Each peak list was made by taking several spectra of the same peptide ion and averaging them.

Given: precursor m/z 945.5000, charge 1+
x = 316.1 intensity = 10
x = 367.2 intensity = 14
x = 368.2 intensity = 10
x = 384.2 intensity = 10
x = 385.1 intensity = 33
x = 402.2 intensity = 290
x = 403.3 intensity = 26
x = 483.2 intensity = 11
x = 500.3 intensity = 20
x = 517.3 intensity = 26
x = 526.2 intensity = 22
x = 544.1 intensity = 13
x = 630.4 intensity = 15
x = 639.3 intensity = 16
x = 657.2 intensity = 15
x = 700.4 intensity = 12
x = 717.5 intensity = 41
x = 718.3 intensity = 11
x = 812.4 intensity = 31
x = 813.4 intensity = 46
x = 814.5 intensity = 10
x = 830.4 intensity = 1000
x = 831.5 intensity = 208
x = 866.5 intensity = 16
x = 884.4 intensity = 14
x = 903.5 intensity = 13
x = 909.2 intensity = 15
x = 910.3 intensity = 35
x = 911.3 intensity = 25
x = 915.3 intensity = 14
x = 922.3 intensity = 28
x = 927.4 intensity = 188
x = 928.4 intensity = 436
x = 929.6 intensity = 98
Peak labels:
402.2 → y3
517.3 → y4
830.4 → y7
526.2 → b5-18
927.4 → p-18
928.4 → p-17
403.3 → y3 isotope
831.5 → y7 isotope
Peptide call: DLSIDLNR
Assignment confidence: 99%
PTMs: none | Calculated monoisotopic mass: 944.4927 Da | Explained intensity: 79% | Backbone bonds with an ion: 3 of 7

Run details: Species sampled: Escherichia coli. MS/MS fragmentation: CID. Fragment masses are of low resolution, good to about 0.5 m/z.